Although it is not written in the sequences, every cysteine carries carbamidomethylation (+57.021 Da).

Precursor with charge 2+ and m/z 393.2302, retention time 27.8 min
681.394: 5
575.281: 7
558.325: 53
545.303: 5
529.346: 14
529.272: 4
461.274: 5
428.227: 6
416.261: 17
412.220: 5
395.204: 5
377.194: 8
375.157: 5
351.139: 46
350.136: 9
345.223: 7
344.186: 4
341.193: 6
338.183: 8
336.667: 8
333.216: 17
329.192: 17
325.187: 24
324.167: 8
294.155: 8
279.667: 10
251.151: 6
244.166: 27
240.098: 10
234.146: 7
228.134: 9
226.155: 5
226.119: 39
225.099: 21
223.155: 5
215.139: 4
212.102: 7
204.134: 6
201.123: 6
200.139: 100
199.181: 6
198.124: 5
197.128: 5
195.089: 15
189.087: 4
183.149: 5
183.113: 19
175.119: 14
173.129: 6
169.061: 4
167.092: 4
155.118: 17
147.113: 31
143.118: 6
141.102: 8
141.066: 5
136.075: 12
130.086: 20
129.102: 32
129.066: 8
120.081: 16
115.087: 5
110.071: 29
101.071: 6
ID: NLPQVSK - uncertain / NIPQVSK - uncertain / NLPKADK - outside chance
Precursor neutral mass: 784.446 Da
Fragment assignments for the leading candidate:
ion	m/z
a2	200.139
y5	558.325
y1-H2O	129.102
y1	147.113
b3	325.187
y1-NH3	130.086
y3	333.216
y5²⁺	279.667
b2	228.134
y2	234.146
imm Q	101.071
int. PQVS	412.220
y4	461.274

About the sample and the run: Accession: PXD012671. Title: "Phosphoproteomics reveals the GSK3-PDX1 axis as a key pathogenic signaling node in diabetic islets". The study covers Homo sapiens and Mus musculus. The proteins had been digested by trypsin. MS instrument: Q Exactive | fragmentation: HCD.